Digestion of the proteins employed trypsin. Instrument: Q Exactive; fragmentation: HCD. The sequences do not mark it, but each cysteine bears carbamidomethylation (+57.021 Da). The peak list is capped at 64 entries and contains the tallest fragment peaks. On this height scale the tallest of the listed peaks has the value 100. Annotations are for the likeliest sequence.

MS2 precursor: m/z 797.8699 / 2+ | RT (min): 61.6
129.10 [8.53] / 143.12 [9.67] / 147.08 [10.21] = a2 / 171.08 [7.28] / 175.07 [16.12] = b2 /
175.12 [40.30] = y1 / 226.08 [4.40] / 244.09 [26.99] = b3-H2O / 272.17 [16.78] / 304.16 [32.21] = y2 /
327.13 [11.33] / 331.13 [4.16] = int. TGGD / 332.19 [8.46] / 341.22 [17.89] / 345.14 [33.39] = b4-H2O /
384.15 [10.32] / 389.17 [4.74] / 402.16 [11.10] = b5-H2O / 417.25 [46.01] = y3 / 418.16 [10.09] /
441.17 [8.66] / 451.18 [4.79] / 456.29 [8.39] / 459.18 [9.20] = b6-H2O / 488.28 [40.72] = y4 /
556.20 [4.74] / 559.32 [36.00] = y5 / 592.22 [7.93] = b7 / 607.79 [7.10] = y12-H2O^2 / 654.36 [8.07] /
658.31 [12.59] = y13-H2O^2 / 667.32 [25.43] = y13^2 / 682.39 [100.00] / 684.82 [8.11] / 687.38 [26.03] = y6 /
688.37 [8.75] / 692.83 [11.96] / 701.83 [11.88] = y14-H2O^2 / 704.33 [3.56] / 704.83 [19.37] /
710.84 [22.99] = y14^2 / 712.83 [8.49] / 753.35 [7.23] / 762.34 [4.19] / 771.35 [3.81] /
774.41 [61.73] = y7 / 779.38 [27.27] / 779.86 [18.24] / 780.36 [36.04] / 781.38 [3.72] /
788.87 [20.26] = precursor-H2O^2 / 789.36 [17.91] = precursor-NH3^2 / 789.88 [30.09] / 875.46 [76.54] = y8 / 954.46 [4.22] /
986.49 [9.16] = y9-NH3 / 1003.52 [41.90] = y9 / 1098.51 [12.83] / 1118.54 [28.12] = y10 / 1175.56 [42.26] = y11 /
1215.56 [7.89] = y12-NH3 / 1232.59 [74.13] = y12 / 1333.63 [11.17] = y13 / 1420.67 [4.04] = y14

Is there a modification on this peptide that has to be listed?
The answer is no.

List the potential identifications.
SSSTGGDQTSQAALER - 0.99

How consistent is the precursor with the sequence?
The calculated value is m/z 797.8688, and the resulting error is +1.4 ppm.

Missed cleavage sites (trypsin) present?
Zero missed sites.

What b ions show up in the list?
b2 and b7.

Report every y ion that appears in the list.
y1, y2, y3, y4, y5, y6, y7, y8, y9, y10, y11, y12, y13 and y14.